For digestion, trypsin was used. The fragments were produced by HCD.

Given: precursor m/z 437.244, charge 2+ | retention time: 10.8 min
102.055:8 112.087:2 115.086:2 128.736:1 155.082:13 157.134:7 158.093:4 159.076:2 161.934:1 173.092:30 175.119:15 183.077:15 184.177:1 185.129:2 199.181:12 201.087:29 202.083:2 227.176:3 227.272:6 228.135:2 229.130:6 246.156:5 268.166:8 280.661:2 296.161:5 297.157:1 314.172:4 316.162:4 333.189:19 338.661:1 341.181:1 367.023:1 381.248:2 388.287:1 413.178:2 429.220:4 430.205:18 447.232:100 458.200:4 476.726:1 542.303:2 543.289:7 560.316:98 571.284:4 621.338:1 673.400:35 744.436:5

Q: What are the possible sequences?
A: EAIINSAR
Chance of being right: 0.99

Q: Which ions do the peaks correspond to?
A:
175.119 → y1
246.156 → y2
333.189 → y3
447.232 → y4
560.316 → y5
280.661 → y5^2+
673.400 → y6
744.436 → y7
201.087 → b2
314.172 → b3
158.093 → y1-17
229.130 → y2-17
316.162 → y3-17
429.220 → y4-18
430.205 → y4-17
542.303 → y5-18
543.289 → y5-17
183.077 → b2-18
296.161 → b3-18
102.055 → a1
173.092 → a2
157.134 → AI-28 internal
159.076 → SA internal
185.129 → AI internal
199.181 → II-28 internal
202.083 → NS internal
227.176 → II internal
228.135 → IN internal
112.087 → imm(R-17)

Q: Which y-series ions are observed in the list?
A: y1, y2, y3, y4, y5, y6 and y7.

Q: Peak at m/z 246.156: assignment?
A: Assignment for m/z 246.156: y2, i.e. the last 2 residues (AR), charge 1+.

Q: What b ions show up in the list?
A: b2 and b3.

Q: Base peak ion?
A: The ion observed at m/z 447.232 is y4. It represents the last 4 residues (NSAR), charge 1+.